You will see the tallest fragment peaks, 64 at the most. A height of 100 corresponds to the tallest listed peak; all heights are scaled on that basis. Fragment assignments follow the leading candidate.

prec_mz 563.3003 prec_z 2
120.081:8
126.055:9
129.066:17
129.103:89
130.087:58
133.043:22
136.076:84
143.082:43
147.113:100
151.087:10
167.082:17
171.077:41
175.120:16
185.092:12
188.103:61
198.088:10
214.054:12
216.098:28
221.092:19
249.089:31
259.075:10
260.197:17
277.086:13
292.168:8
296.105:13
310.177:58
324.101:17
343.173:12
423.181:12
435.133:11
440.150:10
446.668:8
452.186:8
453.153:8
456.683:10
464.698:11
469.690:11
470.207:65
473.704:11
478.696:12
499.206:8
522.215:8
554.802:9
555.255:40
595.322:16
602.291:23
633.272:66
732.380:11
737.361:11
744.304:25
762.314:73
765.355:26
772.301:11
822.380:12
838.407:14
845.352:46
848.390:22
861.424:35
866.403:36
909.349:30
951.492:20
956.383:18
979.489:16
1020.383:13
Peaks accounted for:
y_1 +K	147.113
y_2 +L	260.197
b_3 +RAD	343.173
b_6 +TGT	602.291
b_7 +Y	765.355
b_8 +T	866.403
b_9 +L	979.489
y_1-H2O	129.103
y_1-NH3	130.087
b_8-H2O	848.390
a_7	737.361
a_8	838.407
a_9	951.492
imm Y	136.076
Proposed peptide: RADTGTYTLK
Estimated probability: 0.99
Lower-ranked matches: none close
Monoisotopic mass: 1124.5826 Da; Explained intensity: 33%; Backbone bonds with an ion: 5 of 9
Probable co-eluting peptide: NTM(ox)EYC(cam)YK, charge 2, m/z 562.72; its peaks: b_2 216.098, y_2 310.177, y_3 470.207, y_4 633.272, y_5 762.314, y_6 909.349

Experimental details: The material is from Bombyx mori. Conditions of this sample: material: whole animal; time: pupa, day 3 post-pupation; stage: pupa. Digestion of the proteins employed trypsin. The instrument in this experiment was Orbitrap Exploris 480; ions were fragmented by HCD.